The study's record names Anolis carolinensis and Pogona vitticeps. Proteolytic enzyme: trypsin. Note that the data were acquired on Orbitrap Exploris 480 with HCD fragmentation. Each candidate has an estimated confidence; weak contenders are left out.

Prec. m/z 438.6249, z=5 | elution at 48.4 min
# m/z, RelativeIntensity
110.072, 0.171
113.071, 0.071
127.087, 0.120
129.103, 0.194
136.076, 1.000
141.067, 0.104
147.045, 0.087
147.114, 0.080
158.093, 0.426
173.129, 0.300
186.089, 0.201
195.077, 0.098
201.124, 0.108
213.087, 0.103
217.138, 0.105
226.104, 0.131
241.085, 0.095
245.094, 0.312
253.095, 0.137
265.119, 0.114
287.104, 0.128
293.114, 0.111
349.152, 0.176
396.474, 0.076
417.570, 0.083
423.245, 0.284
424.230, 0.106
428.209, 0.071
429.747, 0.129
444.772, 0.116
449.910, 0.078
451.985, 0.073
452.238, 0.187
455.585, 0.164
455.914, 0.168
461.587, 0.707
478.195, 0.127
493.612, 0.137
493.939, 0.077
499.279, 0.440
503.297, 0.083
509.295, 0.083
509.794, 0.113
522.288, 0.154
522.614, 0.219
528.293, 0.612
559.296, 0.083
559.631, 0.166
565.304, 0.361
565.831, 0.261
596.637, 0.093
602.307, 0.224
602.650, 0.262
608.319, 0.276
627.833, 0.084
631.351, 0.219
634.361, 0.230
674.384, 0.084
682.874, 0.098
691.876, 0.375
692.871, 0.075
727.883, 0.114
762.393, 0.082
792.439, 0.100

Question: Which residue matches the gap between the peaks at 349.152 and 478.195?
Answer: Observed difference: 129.043. Matching residue: glutamate (E). Residue mass: 129.043.

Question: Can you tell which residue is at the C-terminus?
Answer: Lysine, symbol K.

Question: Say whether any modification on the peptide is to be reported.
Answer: Nope.

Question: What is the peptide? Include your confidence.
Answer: NAYEESLDHLETLKRENK - 0.99

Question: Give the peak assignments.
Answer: 110.072 H immonium; 129.103 y1-H2O; 136.076 Y immonium; 147.114 y1; 158.093 a2; 173.129 internal-SL-CO; 186.089 b2; 201.124 internal-SL; 253.095 internal-DH; 265.119 internal-YE-CO; 293.114 internal-YE; 349.152 b3; 423.245 y10³⁺; 444.772 y7²⁺; 461.587 y11³⁺; 478.195 b4; 499.279 y12³⁺; 509.295 y8²⁺; 528.293 y13³⁺; 565.831 y9²⁺; 634.361 y10²⁺; 682.874 y11-H2O²⁺; 691.876 y11²⁺

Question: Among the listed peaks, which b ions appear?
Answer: b2, b3 and b4.

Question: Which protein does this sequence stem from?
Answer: Myosin-1B (LOC110075079, A0A6J0T6D9, Pogona vitticeps), residues 1492 to 1509; number of other genes with the same peptide: 4.

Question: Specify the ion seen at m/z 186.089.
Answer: m/z 186.089 is identified as b2, representing the first 2 residues (NA), charge 1+.